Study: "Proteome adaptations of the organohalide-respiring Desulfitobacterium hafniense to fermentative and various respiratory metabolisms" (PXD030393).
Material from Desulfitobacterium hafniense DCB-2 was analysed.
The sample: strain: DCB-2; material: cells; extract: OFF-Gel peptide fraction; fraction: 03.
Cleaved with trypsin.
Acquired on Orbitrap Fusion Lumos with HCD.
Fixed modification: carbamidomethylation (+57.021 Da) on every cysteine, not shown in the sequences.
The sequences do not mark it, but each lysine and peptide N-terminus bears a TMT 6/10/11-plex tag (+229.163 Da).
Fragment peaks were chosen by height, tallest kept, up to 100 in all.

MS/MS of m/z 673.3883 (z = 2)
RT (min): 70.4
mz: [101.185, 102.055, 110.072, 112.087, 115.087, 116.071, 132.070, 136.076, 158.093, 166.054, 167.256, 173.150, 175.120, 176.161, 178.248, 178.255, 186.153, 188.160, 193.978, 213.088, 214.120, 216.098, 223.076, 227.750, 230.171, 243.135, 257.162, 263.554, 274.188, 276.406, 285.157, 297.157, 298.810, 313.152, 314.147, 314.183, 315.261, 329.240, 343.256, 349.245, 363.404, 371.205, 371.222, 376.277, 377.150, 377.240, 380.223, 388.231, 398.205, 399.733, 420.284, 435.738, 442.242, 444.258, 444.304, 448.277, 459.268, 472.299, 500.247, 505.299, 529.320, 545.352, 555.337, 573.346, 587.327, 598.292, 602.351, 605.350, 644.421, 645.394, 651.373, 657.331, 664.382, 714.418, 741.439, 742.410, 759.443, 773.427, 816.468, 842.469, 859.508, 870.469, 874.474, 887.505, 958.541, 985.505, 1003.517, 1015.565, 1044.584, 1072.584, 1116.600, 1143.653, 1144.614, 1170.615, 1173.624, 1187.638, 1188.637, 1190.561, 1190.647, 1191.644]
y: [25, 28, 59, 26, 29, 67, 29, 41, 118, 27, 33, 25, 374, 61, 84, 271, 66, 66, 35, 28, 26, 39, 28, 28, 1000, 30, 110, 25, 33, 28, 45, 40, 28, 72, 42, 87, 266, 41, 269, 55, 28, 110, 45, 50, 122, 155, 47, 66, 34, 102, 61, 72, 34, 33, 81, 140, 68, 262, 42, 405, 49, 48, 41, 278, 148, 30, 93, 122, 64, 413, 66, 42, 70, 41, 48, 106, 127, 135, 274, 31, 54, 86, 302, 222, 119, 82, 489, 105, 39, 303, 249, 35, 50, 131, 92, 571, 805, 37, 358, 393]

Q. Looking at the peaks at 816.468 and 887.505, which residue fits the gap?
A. Delta = 71.037; match: alanine (A) (residue mass 71.037).

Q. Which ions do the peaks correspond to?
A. y1 = 175.12, y2 = 274.19, y4 = 388.23, y5 = 459.27, y7 = 587.33, y9 = 773.43, y10 = 874.47, y11 = 1003.52, b1 = 343.26, b2 = 472.30, b3 = 573.35, b5 = 759.44, b6 = 816.47, b7 = 887.51, b8 = 958.54, b9 = 1015.57, b10 = 1072.58, y1-NH3 = 158.09, y2-NH3 = 257.16, y3-NH3 = 314.18, y4-NH3 = 371.21, y5-NH3 = 442.24, y8-NH3 = 657.33, y11-H2O = 985.51, b3-H2O = 555.34, b5-H2O = 741.44, a1 = 315.26, a2 = 444.30, a3 = 545.35, a7 = 859.51, a10 = 1044.58, precursor-H2O 2+ = 664.38, GGV internal = 214.12, SGA internal = 216.10, AGGV internal = 285.16, E immonium = 102.06, R-NH3 immonium = 112.09, cleaved tag = 230.17

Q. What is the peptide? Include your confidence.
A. LETVSGAAGGVR (almost certain, 99%)